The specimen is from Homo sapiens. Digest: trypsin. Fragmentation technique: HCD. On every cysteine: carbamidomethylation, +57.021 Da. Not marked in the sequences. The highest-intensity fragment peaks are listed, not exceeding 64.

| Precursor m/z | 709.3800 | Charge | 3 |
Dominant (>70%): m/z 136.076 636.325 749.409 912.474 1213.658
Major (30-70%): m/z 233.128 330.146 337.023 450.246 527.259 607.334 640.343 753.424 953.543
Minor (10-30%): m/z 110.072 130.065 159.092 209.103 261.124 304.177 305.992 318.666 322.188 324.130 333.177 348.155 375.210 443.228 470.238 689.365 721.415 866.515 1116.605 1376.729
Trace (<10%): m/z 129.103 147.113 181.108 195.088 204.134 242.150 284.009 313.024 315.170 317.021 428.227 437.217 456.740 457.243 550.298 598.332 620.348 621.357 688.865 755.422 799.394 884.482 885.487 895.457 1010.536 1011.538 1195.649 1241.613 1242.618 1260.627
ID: HAIQWLYPYSILLGHEGK selected as M+1 - 0.90
Modifications: none | Bond coverage: 16 of 17 | Protein: von Willebrand factor A domain-containing protein 8 (VWA8, A3KMH1) | Location: 335-352 | Organism: Homo sapiens | Precursor neutral mass: 2125.118 Da (M+1 peak) | Residues whose order the peaks leave open: H1-A2
Labelled peaks:
m/z 147.11: y1
m/z 204.13: y2
m/z 333.18: y3
m/z 470.24: y4
m/z 527.26: y5
m/z 640.34: y6
m/z 753.42: y7
m/z 866.52: y8
m/z 953.54: y9
m/z 1116.61: y10
m/z 1213.66: y11
m/z 607.33: y11²⁺
m/z 1376.73: y12
m/z 688.87: y12²⁺
m/z 209.10: b2
m/z 322.19: b3
m/z 450.25: b4
m/z 636.33: b5
m/z 318.67: b5²⁺
m/z 749.41: b6
m/z 375.21: b6²⁺
m/z 912.47: b7
m/z 456.74: b7²⁺
m/z 129.10: y1-H2O
m/z 315.17: y3-H2O
m/z 550.30: y10-NH3²⁺
m/z 1195.65: y11-H2O
m/z 598.33: y11-H2O²⁺
m/z 304.18: b3-H2O
m/z 1241.61: b10-H2O
m/z 181.11: a2
m/z 721.42: a6
m/z 884.48: a7
m/z 195.09: internal-GH
m/z 233.13: internal-YP-CO
m/z 242.15: internal-IQ
m/z 261.12: internal-YP
m/z 324.13: internal-GHE
m/z 330.15: internal-PYS-H2O
m/z 348.16: internal-PYS
m/z 428.23: internal-IQW
m/z 437.22: internal-LGHE
m/z 110.07: Imm-H
m/z 136.08: Imm-Y
m/z 159.09: Imm-W
m/z 457.24: b7²⁺ iso1
m/z 689.37: y12²⁺ iso1
m/z 885.49: a7 iso1
m/z 1242.62: b10-H2O iso1